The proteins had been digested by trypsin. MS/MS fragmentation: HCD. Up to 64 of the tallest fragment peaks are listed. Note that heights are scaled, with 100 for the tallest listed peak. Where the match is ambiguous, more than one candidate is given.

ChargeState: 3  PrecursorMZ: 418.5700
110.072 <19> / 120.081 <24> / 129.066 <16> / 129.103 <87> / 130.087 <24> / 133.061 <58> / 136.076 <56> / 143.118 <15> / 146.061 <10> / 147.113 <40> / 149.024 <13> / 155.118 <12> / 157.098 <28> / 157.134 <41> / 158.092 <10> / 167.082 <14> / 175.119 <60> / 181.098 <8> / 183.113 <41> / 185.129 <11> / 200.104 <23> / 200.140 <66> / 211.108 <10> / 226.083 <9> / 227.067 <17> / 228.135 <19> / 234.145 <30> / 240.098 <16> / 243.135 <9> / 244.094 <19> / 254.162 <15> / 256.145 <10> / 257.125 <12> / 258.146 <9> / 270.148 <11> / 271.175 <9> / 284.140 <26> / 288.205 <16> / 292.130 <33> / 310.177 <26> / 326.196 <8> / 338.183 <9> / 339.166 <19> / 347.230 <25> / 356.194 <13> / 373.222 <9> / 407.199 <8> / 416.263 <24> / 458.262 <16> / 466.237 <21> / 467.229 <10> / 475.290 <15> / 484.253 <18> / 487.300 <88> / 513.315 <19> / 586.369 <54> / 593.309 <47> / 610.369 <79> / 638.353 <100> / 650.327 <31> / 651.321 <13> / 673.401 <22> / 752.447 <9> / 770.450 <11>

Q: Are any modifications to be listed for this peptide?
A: No, none.

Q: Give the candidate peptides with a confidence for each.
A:
* QVQQPSVAQLR (prob. 0.99)

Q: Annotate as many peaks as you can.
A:
175.119  y1
288.205  y2
416.263  y3
487.300  y4
586.369  y5
673.401  y6
770.450  y7
228.135  b2
356.194  b3
484.253  b4
158.092  y1-NH3
271.175  y2-NH3
752.447  y7-H2O
211.108  b2-NH3
338.183  b3-H2O
339.166  b3-NH3
467.229  b4-NH3
650.327  b6-H2O
200.140  a2
258.146  internal-SVA

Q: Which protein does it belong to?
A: Pre-mRNA-splicing regulator WTAP (WTAP, Q15007), residues 99 to 109.

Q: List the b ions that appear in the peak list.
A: b2, b3 and b4.

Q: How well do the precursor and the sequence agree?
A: theoretical_mz=418.5702; error=-0.5 ppm.